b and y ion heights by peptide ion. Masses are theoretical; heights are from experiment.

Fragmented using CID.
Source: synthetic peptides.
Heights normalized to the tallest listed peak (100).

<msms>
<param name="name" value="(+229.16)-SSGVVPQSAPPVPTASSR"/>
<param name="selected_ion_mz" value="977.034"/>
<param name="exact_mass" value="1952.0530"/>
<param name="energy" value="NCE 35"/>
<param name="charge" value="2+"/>
<msms>
  <peak mz="1294.675" intensity="100" ann="y13"/>
  <peak mz="659.393" intensity="66" ann="b5"/>
  <peak mz="911.495" intensity="54" ann="y9"/>
  <peak mz="560.324" intensity="44" ann="b4"/>
  <peak mz="1042.573" intensity="28" ann="b9"/>
  <peak mz="618.321" intensity="15" ann="y6"/>
  <peak mz="1393.743" intensity="14" ann="y14"/>
  <peak mz="461.256" intensity="13" ann="b3"/>
  <peak mz="1335.747" intensity="9" ann="b12"/>
  <peak mz="1069.564" intensity="8" ann="y11"/>
  <peak mz="884.504" intensity="7" ann="b7"/>
  <peak mz="404.234" intensity="4" ann="b2"/>
  <peak mz="814.442" intensity="4" ann="y8"/>
  <peak mz="1636.865" intensity="4" ann="y17"/>
  <peak mz="982.532" intensity="3" ann="y10"/>
  <peak mz="1549.833" intensity="3" ann="y16"/>
  <peak mz="317.202" intensity="2" ann="b1"/>
  <peak mz="491.769" intensity="2" ann="y10++"/>
  <peak mz="1139.626" intensity="2" ann="b10"/>
  <peak mz="1197.622" intensity="2" ann="y12"/>
  <peak mz="1492.812" intensity="2" ann="y15"/>
  <peak mz="1778.949" intensity="2" ann="b17"/>
  <peak mz="717.389" intensity="1" ann="y7"/>
  <peak mz="756.445" intensity="1" ann="b6"/>
</msms>
</msms>

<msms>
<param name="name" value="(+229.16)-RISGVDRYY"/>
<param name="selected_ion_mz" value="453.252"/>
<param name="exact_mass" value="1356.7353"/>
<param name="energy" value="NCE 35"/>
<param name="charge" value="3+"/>
<msms>
  <peak mz="429.256" intensity="100" ann="b6++"/>
  <peak mz="345.145" intensity="80" ann="y2"/>
  <peak mz="499.355" intensity="65" ann="b2"/>
  <peak mz="430.201" intensity="40" ann="y7++"/>
  <peak mz="616.273" intensity="40" ann="y4"/>
  <peak mz="501.246" intensity="35" ann="y3"/>
  <peak mz="182.081" intensity="15" ann="y1"/>
  <peak mz="358.174" intensity="15" ann="y5++"/>
  <peak mz="371.742" intensity="15" ann="b5++"/>
  <peak mz="772.362" intensity="15" ann="y6"/>
  <peak mz="193.639" intensity="10" ann="b1++"/>
  <peak mz="322.208" intensity="10" ann="b4++"/>
  <peak mz="486.743" intensity="10" ann="y8++"/>
  <peak mz="507.306" intensity="10" ann="b7++"/>
  <peak mz="293.697" intensity="5" ann="b3++"/>
  <peak mz="386.271" intensity="5" ann="b1"/>
  <peak mz="386.685" intensity="5" ann="y6++"/>
  <peak mz="588.838" intensity="5" ann="b8++"/>
  <peak mz="715.341" intensity="5" ann="y5"/>
  <peak mz="859.394" intensity="5" ann="y7"/>
  <peak mz="972.479" intensity="5" ann="y8"/>
</msms>
</msms>

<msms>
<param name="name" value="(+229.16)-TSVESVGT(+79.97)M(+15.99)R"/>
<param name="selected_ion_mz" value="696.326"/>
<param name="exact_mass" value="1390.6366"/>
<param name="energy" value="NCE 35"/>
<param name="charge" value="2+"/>
<msms>
  <peak mz="646.361" intensity="100" ann="b4"/>
  <peak mz="322.154" intensity="90" ann="y2"/>
  <peak mz="974.401" intensity="50" ann="y8"/>
  <peak mz="832.461" intensity="37" ann="b6"/>
  <peak mz="560.190" intensity="28" ann="y4"/>
  <peak mz="746.290" intensity="27" ann="y6"/>
  <peak mz="1217.532" intensity="19" ann="b9"/>
  <peak mz="659.258" intensity="18" ann="y5"/>
  <peak mz="331.218" intensity="14" ann="b1"/>
  <peak mz="517.318" intensity="14" ann="b3"/>
  <peak mz="733.393" intensity="14" ann="b5"/>
  <peak mz="438.170" intensity="13" ann="y7++"/>
  <peak mz="487.704" intensity="13" ann="y8++"/>
  <peak mz="889.483" intensity="11" ann="b7"/>
  <peak mz="875.333" intensity="10" ann="y7"/>
  <peak mz="1061.433" intensity="8" ann="y9"/>
  <peak mz="418.250" intensity="5" ann="b2"/>
  <peak mz="503.168" intensity="4" ann="y3"/>
  <peak mz="531.220" intensity="4" ann="y9++"/>
  <peak mz="1070.497" intensity="3" ann="b8"/>
</msms>
</msms>

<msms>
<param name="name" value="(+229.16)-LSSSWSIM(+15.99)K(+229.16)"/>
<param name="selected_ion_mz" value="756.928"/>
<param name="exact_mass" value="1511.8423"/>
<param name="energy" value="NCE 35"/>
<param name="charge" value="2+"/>
<msms>
  <peak mz="1170.603" intensity="100" ann="y8"/>
  <peak mz="790.430" intensity="82" ann="b5"/>
  <peak mz="723.427" intensity="76" ann="y4"/>
  <peak mz="990.546" intensity="66" ann="b7"/>
  <peak mz="343.254" intensity="62" ann="b1"/>
  <peak mz="376.276" intensity="61" ann="y1"/>
  <peak mz="877.462" intensity="61" ann="b6"/>
  <peak mz="604.350" intensity="53" ann="b4"/>
  <peak mz="523.311" intensity="44" ann="y2"/>
  <peak mz="1137.581" intensity="44" ann="b8"/>
  <peak mz="909.507" intensity="43" ann="y5"/>
  <peak mz="430.286" intensity="39" ann="b2"/>
  <peak mz="1083.571" intensity="38" ann="y7"/>
  <peak mz="517.318" intensity="37" ann="b3"/>
  <peak mz="996.539" intensity="33" ann="y6"/>
  <peak mz="636.395" intensity="27" ann="y3"/>
  <peak mz="498.773" intensity="9" ann="y6++"/>
  <peak mz="542.289" intensity="4" ann="y7++"/>
  <peak mz="455.257" intensity="1" ann="y5++"/>
  <peak mz="585.805" intensity="1" ann="y8++"/>
</msms>
</msms>

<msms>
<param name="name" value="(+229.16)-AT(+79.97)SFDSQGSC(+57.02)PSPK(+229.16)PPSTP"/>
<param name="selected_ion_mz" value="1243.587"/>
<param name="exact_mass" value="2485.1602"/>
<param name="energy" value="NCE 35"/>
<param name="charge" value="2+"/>
<msms>
  <peak mz="1186.056" intensity="100" ann="b18++"/>
  <peak mz="1136.651" intensity="75" ann="y9"/>
  <peak mz="498.256" intensity="48" ann="y5"/>
  <peak mz="994.963" intensity="43" ann="b14++"/>
  <peak mz="1655.826" intensity="40" ann="y14"/>
  <peak mz="831.349" intensity="39" ann="b5"/>
  <peak mz="1988.919" intensity="35" ann="b14"/>
  <peak mz="952.567" intensity="32" ann="y7"/>
  <peak mz="304.150" intensity="17" ann="y3"/>
  <peak mz="1440.735" intensity="17" ann="y12"/>
  <peak mz="1039.599" intensity="11" ann="y8"/>
  <peak mz="1296.682" intensity="11" ann="y10"/>
  <peak mz="1350.523" intensity="10" ann="b10"/>
  <peak mz="1002.980" intensity="7" ann="y17++"/>
  <peak mz="1092.016" intensity="7" ann="b16++"/>
  <peak mz="482.221" intensity="6" ann="b2"/>
  <peak mz="1135.532" intensity="6" ann="b17++"/>
  <peak mz="1383.714" intensity="6" ann="y11"/>
  <peak mz="1043.490" intensity="5" ann="b15++"/>
  <peak mz="1046.439" intensity="5" ann="b7"/>
  <peak mz="1103.461" intensity="5" ann="b8"/>
  <peak mz="1190.493" intensity="5" ann="b9"/>
  <peak mz="1534.608" intensity="5" ann="b12"/>
  <peak mz="1770.853" intensity="5" ann="y15"/>
  <peak mz="716.322" intensity="4" ann="b4"/>
  <peak mz="401.203" intensity="3" ann="y4"/>
  <peak mz="855.514" intensity="3" ann="y6"/>
  <peak mz="918.381" intensity="3" ann="b6"/>
  <peak mz="1568.794" intensity="3" ann="y13"/>
  <peak mz="1917.921" intensity="3" ann="y16"/>
  <peak mz="569.253" intensity="2" ann="b3"/>
  <peak mz="648.845" intensity="2" ann="y10++"/>
  <peak mz="1093.487" intensity="2" ann="y18++"/>
  <peak mz="1631.661" intensity="2" ann="b13"/>
  <peak mz="692.361" intensity="1" ann="y11++"/>
  <peak mz="828.417" intensity="1" ann="y14++"/>
  <peak mz="885.930" intensity="1" ann="y15++"/>
</msms>
</msms>

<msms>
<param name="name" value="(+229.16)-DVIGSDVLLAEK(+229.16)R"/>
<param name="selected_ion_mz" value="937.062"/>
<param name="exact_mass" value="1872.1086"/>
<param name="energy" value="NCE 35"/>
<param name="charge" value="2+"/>
<msms>
  <peak mz="764.967" intensity="100" ann="y12++"/>
  <peak mz="816.430" intensity="80" ann="b6"/>
  <peak mz="1057.693" intensity="67" ann="y7"/>
  <peak mz="701.403" intensity="63" ann="b5"/>
  <peak mz="532.377" intensity="40" ann="y2"/>
  <peak mz="1316.774" intensity="40" ann="y10"/>
  <peak mz="345.197" intensity="32" ann="b1"/>
  <peak mz="1172.720" intensity="31" ann="y8"/>
  <peak mz="444.266" intensity="29" ann="b2"/>
  <peak mz="557.350" intensity="24" ann="b3"/>
  <peak mz="915.498" intensity="23" ann="b7"/>
  <peak mz="1028.583" intensity="22" ann="b8"/>
  <peak mz="1429.858" intensity="22" ann="y11"/>
  <peak mz="1341.746" intensity="21" ann="b11"/>
  <peak mz="529.350" intensity="20" ann="y7++"/>
  <peak mz="1141.667" intensity="17" ann="b9"/>
  <peak mz="732.457" intensity="15" ann="y4"/>
  <peak mz="845.541" intensity="15" ann="y5"/>
  <peak mz="850.006" intensity="15" ann="b12++"/>
  <peak mz="958.625" intensity="13" ann="y6"/>
  <peak mz="1528.926" intensity="13" ann="y12"/>
  <peak mz="614.371" intensity="11" ann="b4"/>
  <peak mz="1212.704" intensity="10" ann="b10"/>
  <peak mz="1699.004" intensity="9" ann="b12"/>
  <peak mz="715.432" intensity="8" ann="y11++"/>
  <peak mz="1259.752" intensity="8" ann="y9"/>
  <peak mz="661.419" intensity="7" ann="y3"/>
  <peak mz="658.890" intensity="3" ann="y10++"/>
  <peak mz="586.864" intensity="1" ann="y8++"/>
  <peak mz="630.380" intensity="1" ann="y9++"/>
</msms>
</msms>

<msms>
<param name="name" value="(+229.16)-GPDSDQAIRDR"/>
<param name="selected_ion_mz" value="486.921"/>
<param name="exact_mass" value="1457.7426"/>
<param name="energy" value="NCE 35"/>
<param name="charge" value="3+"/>
<msms>
  <peak mz="379.717" intensity="100" ann="y6++"/>
  <peak mz="642.823" intensity="83" ann="b10++"/>
  <peak mz="701.330" intensity="56" ann="b5"/>
  <peak mz="499.271" intensity="44" ann="b3"/>
  <peak mz="480.746" intensity="26" ann="y8++"/>
  <peak mz="175.119" intensity="17" ann="y1"/>
  <peak mz="585.309" intensity="9" ann="b9++"/>
  <peak mz="586.303" intensity="8" ann="b4"/>
  <peak mz="630.368" intensity="6" ann="y5"/>
  <peak mz="287.192" intensity="4" ann="b1"/>
  <peak mz="437.230" intensity="3" ann="y7++"/>
  <peak mz="290.146" intensity="2" ann="y2"/>
  <peak mz="315.688" intensity="2" ann="y5++"/>
  <peak mz="384.244" intensity="2" ann="b2"/>
  <peak mz="446.247" intensity="2" ann="y3"/>
  <peak mz="829.389" intensity="2" ann="b6"/>
  <peak mz="900.426" intensity="2" ann="b7"/>
  <peak mz="538.260" intensity="1" ann="y9++"/>
</msms>
</msms>

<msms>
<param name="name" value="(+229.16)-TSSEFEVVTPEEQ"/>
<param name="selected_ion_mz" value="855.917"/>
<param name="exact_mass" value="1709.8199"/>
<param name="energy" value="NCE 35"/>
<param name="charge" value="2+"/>
<msms>
  <peak mz="1108.572" intensity="100" ann="b8"/>
  <peak mz="603.262" intensity="83" ann="y5"/>
  <peak mz="1209.620" intensity="57" ann="b9"/>
  <peak mz="502.214" intensity="45" ann="y4"/>
  <peak mz="1009.504" intensity="18" ann="b7"/>
  <peak mz="702.330" intensity="13" ann="y6"/>
  <peak mz="801.399" intensity="8" ann="y7"/>
  <peak mz="910.436" intensity="8" ann="b6"/>
  <peak mz="781.393" intensity="4" ann="b5"/>
  <peak mz="930.441" intensity="2" ann="y8"/>
  <peak mz="1435.715" intensity="2" ann="b11"/>
  <peak mz="1564.758" intensity="2" ann="b12"/>
  <peak mz="276.119" intensity="1" ann="y2"/>
  <peak mz="505.282" intensity="1" ann="b3"/>
  <peak mz="634.325" intensity="1" ann="b4"/>
  <peak mz="1206.552" intensity="1" ann="y10"/>
</msms>
</msms>

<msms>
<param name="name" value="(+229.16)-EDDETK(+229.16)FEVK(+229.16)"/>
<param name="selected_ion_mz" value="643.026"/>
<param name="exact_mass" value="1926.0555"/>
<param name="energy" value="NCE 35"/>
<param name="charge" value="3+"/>
<msms>
  <peak mz="727.419" intensity="100" ann="y8++"/>
  <peak mz="669.905" intensity="99" ann="y7++"/>
  <peak mz="589.267" intensity="71" ann="b3"/>
  <peak mz="605.384" intensity="42" ann="y6++"/>
  <peak mz="474.240" intensity="26" ann="b2"/>
  <peak mz="475.344" intensity="25" ann="y2"/>
  <peak mz="718.309" intensity="19" ann="b4"/>
  <peak mz="376.276" intensity="15" ann="y1"/>
  <peak mz="751.455" intensity="15" ann="y4"/>
  <peak mz="776.401" intensity="11" ann="b9++"/>
  <peak mz="662.345" intensity="9" ann="b7++"/>
  <peak mz="604.387" intensity="8" ann="y3"/>
  <peak mz="359.213" intensity="6" ann="b1"/>
  <peak mz="554.860" intensity="5" ann="y5++"/>
  <peak mz="819.357" intensity="3" ann="b5"/>
</msms>
</msms>

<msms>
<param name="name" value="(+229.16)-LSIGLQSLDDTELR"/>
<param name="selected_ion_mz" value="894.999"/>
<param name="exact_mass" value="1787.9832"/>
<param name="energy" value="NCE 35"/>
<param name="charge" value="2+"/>
<msms>
  <peak mz="1271.704" intensity="100" ann="b10"/>
  <peak mz="518.293" intensity="96" ann="y4"/>
  <peak mz="633.320" intensity="91" ann="y5"/>
  <peak mz="1156.677" intensity="91" ann="b9"/>
  <peak mz="1246.627" intensity="69" ann="y11"/>
  <peak mz="1446.743" intensity="58" ann="y13"/>
  <peak mz="1501.795" intensity="45" ann="b12"/>
  <peak mz="841.534" intensity="42" ann="b6"/>
  <peak mz="288.203" intensity="35" ann="y2"/>
  <peak mz="430.286" intensity="34" ann="b2"/>
  <peak mz="713.476" intensity="31" ann="b5"/>
  <peak mz="543.370" intensity="30" ann="b3"/>
  <peak mz="948.463" intensity="29" ann="y8"/>
  <peak mz="600.392" intensity="28" ann="b4"/>
  <peak mz="343.254" intensity="25" ann="b1"/>
  <peak mz="1359.711" intensity="21" ann="y12"/>
  <peak mz="1076.522" intensity="16" ann="y9"/>
  <peak mz="1614.879" intensity="15" ann="b13"/>
  <peak mz="928.567" intensity="14" ann="b7"/>
  <peak mz="1041.651" intensity="14" ann="b8"/>
  <peak mz="1189.606" intensity="13" ann="y10"/>
  <peak mz="748.347" intensity="12" ann="y6"/>
  <peak mz="861.431" intensity="9" ann="y7"/>
  <peak mz="431.219" intensity="5" ann="y7++"/>
  <peak mz="474.735" intensity="5" ann="y8++"/>
  <peak mz="1372.752" intensity="5" ann="b11"/>
  <peak mz="417.246" intensity="3" ann="y3"/>
</msms>
</msms>